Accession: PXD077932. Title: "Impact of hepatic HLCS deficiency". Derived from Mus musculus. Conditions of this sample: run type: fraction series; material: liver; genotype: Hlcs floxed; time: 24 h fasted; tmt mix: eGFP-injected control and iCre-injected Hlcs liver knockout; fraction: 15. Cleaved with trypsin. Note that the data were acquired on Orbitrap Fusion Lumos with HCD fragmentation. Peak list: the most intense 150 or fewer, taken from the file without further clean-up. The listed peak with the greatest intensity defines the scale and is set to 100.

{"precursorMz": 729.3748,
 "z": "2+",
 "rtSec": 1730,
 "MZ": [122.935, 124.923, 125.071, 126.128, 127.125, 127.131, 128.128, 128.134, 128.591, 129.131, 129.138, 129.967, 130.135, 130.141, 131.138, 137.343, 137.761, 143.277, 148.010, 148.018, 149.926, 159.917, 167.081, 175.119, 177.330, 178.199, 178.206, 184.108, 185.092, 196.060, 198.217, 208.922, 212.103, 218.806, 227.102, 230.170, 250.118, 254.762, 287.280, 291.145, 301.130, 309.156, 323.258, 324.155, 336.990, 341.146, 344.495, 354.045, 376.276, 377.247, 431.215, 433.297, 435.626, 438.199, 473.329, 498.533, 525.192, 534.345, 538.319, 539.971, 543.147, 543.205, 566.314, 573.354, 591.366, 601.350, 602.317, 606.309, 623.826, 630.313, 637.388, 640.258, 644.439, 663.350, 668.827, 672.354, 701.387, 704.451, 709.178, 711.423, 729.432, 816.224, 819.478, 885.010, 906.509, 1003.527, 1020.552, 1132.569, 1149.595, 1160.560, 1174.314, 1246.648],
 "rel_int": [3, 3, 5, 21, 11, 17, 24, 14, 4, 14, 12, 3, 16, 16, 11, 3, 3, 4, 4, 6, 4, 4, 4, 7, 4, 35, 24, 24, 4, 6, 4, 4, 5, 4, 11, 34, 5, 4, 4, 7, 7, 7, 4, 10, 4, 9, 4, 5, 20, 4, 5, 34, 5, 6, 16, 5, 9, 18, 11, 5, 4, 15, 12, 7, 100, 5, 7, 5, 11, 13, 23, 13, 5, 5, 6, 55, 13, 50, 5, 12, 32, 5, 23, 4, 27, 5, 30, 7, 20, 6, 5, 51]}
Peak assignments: y1 (376.28), y2 (433.30), y3 (534.35), y4 (591.37), y5 (704.45), y6 (819.48), y7 (906.51), y8 (1020.55), y9 (1149.60), y10 (1246.65), y10++ (623.83), y11++ (672.35), b2 (212.10), b3 (309.16), b4 (438.20), y4-H2O (573.35), y8-NH3 (1003.53), y9-NH3 (1132.57), y11-H2O++ (663.35), b3-H2O (291.15), a2 (184.11), internal PE (227.10), internal PPE (324.16), internal PEN (341.15), internal PENSD (543.21), internal PPENSD (640.26), cleaved tag (230.17), reporter (126.13), reporter (127.13), reporter (127.13), reporter (128.13), reporter (128.13), reporter (129.13), reporter (129.14), reporter (130.14), reporter (130.14), reporter (131.14)
Peptide call: NPPENSDIGTGK[TMT6plex] - 99%
PTMs: a TMT 6/10/11-plex tag on K12 | Monoisotopic mass: 1456.7361 Da | Intensity explained: 65% | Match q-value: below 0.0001 | Protein: Eukaryotic translation initiation factor 5 (Eif5, P59325) | Residues: 144-155